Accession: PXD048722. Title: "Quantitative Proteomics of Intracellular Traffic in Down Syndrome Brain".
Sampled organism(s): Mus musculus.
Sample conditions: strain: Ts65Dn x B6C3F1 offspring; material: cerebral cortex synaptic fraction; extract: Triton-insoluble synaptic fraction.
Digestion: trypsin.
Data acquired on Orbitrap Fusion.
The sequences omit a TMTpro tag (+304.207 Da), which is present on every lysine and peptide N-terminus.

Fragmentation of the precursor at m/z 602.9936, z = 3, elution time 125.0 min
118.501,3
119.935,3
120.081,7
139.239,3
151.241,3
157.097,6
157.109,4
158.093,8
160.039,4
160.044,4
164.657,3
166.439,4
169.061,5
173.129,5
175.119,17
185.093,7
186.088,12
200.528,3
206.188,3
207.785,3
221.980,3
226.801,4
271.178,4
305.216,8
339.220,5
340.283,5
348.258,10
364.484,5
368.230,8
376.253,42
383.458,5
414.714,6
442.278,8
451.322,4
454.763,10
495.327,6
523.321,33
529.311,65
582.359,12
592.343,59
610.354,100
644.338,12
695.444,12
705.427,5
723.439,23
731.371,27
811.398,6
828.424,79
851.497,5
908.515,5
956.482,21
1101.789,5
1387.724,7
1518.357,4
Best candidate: AFSIQGAPSDSGPLR
Match probability: 99%
Modified residues: only the fixed ones; Elemental formula: C73[13C]7H128N20[15N]2O25; Monoisotopic mass: 1805.9597 Da; Precursor mass error: -0.4 ppm; Backbone bonds with an ion: 12 of 14; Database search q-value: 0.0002; Precursor neutral mass: 1805.959 Da
Ion assignments:
118.501,3 [unknown]
119.935,3 [unknown]
120.081,7 [immonium F]
139.239,3 [unknown]
151.241,3 [unknown]
157.097,6 [internal-PS-CO]
157.109,4 [y1-H2O]
158.093,8 [y1-NH3]
160.039,4 [unknown]
160.044,4 [unknown]
164.657,3 [unknown]
166.439,4 [unknown]
169.061,5 [unknown]
173.129,5 [unknown]
175.119,17 [y1]
185.093,7 [internal-PS]
186.088,12 [internal-QG]
200.528,3 [unknown]
206.188,3 [unknown]
207.785,3 [unknown]
221.980,3 [unknown]
226.801,4 [unknown]
271.178,4 [y2-NH3]
305.216,8 [intact tag]
339.220,5 [unknown]
340.283,5 [unknown]
348.258,10 [a1]
364.484,5 [unknown]
368.230,8 [y3-NH3]
376.253,42 [b1]
383.458,5 [unknown]
414.714,6 [y8 2+]
442.278,8 [y4]
451.322,4 [unknown]
454.763,10 [unknown]
495.327,6 [a2]
523.321,33 [b2]
529.311,65 [y5]
582.359,12 [a3]
592.343,59 [b3-H2O]
610.354,100 [b3]
644.338,12 [y6]
695.444,12 [a4]
705.427,5 [b4-H2O]
723.439,23 [b4]
731.371,27 [y7]
811.398,6 [y8-NH3]
828.424,79 [y8]
851.497,5 [b5]
908.515,5 [b6]
956.482,21 [y10]
1101.789,5 [unknown]
1387.724,7 [unknown]
1518.357,4 [unknown]